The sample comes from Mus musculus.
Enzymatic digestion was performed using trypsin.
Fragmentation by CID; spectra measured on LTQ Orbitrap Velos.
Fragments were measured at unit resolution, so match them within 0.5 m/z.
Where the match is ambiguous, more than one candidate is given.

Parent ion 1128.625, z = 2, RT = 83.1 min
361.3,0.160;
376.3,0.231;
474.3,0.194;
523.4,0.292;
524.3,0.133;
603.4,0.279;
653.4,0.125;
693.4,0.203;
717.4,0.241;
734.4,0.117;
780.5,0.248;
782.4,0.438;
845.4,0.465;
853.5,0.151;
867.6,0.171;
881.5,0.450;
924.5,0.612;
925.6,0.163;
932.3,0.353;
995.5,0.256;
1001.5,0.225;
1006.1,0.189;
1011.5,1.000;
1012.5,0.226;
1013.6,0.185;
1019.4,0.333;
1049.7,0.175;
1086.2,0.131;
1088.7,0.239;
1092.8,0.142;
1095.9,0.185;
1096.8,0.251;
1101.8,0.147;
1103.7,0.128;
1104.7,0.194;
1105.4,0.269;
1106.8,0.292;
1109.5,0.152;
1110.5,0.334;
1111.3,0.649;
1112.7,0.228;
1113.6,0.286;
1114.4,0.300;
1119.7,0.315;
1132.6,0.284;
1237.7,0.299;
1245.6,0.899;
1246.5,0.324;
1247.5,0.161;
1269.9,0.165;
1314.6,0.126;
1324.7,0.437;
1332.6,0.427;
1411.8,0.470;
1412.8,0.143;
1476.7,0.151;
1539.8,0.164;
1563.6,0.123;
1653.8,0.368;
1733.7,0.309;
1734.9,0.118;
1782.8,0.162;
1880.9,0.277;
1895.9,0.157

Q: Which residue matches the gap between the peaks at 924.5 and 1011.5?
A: The match is serine (S): gap 87.0, residue mass 87.0.

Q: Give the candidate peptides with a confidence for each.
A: [+229.1629]-MLENQSSLLSGSSGIFK[+229.1629]
Match probability: 0.99
Alternative assignments: none

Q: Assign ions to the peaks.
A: 361.3 = b1, 376.3 = y1, 474.3 = b2, 523.4 = y2, 524.3 = y2 13C, 603.4 = b3, 693.4 = y4, 717.4 = b4, 780.5 = y5, 845.4 = b5, 867.6 = y6, 924.5 = y7, 925.6 = y7 13C, 932.3 = b6, 1001.5 = b7-H2O, 1011.5 = y8, 1012.5 = y8 13C, 1019.4 = b7, 1114.4 = b8-H2O, 1119.7 = precursor-H2O 2+, 1132.6 = b8, 1237.7 = y10, 1245.6 = b9, 1246.5 = b9 13C, 1314.6 = b10-H2O, 1324.7 = y11, 1332.6 = b10, 1411.8 = y12, 1412.8 = y12 13C, 1476.7 = b12, 1539.8 = y13, 1653.8 = y14, 1733.7 = b15, 1734.9 = b15 13C, 1782.8 = y15, 1880.9 = b16, 1895.9 = y16

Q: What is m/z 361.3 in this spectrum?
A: Assignment for m/z 361.3: b1, i.e. the first residue (M), charge 1+.

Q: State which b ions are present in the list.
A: b1, b2, b3, b4, b5, b6, b7, b8, b9, b10, b12, b15 and b16.